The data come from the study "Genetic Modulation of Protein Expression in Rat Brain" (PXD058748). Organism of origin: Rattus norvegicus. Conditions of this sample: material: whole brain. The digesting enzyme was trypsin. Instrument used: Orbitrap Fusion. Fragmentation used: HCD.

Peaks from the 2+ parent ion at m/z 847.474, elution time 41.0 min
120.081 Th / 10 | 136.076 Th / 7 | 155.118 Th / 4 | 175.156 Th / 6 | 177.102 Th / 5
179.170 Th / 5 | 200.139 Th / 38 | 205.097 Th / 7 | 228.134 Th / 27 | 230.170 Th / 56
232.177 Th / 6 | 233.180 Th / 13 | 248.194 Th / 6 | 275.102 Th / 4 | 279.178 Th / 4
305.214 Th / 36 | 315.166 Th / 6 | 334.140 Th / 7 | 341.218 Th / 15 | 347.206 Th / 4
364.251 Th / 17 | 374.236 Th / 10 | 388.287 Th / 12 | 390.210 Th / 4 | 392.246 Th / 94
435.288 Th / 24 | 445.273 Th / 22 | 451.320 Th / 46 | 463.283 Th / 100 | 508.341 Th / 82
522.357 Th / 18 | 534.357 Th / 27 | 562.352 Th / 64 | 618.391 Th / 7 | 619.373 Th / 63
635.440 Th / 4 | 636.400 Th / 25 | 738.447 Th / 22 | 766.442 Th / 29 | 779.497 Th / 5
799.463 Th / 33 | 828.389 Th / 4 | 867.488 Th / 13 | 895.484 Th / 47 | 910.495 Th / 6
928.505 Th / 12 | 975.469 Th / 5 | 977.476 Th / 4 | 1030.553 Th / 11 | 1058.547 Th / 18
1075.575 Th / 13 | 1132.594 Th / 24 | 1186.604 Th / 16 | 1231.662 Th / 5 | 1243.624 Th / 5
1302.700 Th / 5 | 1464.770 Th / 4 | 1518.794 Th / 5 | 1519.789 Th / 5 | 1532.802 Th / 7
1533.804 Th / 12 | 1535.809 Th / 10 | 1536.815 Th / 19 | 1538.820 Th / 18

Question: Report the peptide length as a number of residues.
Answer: Length: 10 residues.

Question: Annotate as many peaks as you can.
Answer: 451.320 (y1 +K[+304.2071]); 508.341 (y2 +G); 636.400 (y3 +Q); 799.463 (y4 +Y); 928.505 (y5 +E); 1075.575 (y6 +F); 1132.594 (y7 +G); 1231.662 (y8 +V); 1302.700 (y9 +A); 392.246 (b1 +[+304.2071]-S); 463.283 (b2 +A); 562.352 (b3 +V); 619.373 (b4 +G); 766.442 (b5 +F); 895.484 (b6 +E); 1058.547 (b7 +Y); 1186.604 (b8 +Q); 1243.624 (b9 +G); 618.391 (y3-H2O); 910.495 (y5-H2O); 445.273 (b2-H2O); 364.251 (a1); 435.288 (a2); 534.357 (a3); 738.447 (a5); 867.488 (a6); 1030.553 (a7); 177.102 (int GF-CO); 205.097 (int GF); 228.134 (int AVG); 334.140 (int GFE); 120.081 (imm F); 136.076 (imm Y); 305.214 (whole tag)

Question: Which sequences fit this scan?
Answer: [+304.2071]-SAVGFEYQGK[+304.2071] (secure)